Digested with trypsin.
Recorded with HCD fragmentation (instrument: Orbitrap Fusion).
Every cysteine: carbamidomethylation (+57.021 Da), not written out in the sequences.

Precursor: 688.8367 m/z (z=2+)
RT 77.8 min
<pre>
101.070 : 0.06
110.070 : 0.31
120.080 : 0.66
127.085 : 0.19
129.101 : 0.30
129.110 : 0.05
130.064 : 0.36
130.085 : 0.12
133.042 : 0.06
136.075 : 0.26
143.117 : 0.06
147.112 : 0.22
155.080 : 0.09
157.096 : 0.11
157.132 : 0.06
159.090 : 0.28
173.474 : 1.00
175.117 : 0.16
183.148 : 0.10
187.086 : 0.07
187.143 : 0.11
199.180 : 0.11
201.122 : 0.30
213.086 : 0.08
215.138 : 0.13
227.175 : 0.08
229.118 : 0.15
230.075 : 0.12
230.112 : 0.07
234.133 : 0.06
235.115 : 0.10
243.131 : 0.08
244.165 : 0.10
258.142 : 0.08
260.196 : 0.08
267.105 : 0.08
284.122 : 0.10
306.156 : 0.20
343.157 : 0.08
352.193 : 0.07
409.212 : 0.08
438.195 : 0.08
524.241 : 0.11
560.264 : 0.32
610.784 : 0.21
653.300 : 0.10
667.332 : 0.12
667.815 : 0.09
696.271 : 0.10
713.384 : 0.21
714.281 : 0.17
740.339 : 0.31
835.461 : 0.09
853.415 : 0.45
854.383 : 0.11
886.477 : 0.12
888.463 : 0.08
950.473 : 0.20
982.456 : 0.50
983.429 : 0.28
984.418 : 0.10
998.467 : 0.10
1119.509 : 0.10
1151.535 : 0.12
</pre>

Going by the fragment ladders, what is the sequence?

For the precursor at m/z 688.8367 in charge state 2+, the neutral mass is 1375.659 Da.

In the y series, reading runs from the C-terminus and begins at water plus a proton (19.018):
y1 175.117: +156.099 = R
y2 306.156: +131.039 = M
y 653.300: +347.144 = a gap (residues unknown)
y 740.339: +87.039 = S
y 853.415: +113.076 = L/I
y 982.456: +129.041 = E
y 1119.509: +137.053 = H
Remaining mass between the last y ion and MH+: 257.16 = a mass that would fit E + K, or R + T

Series: b; read from: N-terminus; start: a proton (1.007):
b 157.096: +156.089 = a mass that would fit R, or G + V
b 258.142: +101.046 = T
b 524.241: +266.099 = a mass that would fit E + H

What the steps support is [156.089]THELS[347.144]MR; they leave the rest open. Read L as L or I.

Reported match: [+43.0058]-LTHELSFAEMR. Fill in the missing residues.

156.089 Da is [+43.0058]-L, whose residues add up to 156.090.
347.144 Da is FAE, whose residues add up to 347.148.
Whole peptide: calculated 1375.655 Da, measured 1375.659.

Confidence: highly likely
Interpreted peaks:
120.080: imm F
982.456: y8
853.415: y7
560.264: y9 2+
740.339: y6
110.070: imm H
129.101: a1
610.784: y10 2+
306.156: y2
175.117: y1
157.096: b1
524.241: b4
1119.509: y9
653.300: y5
258.142: b2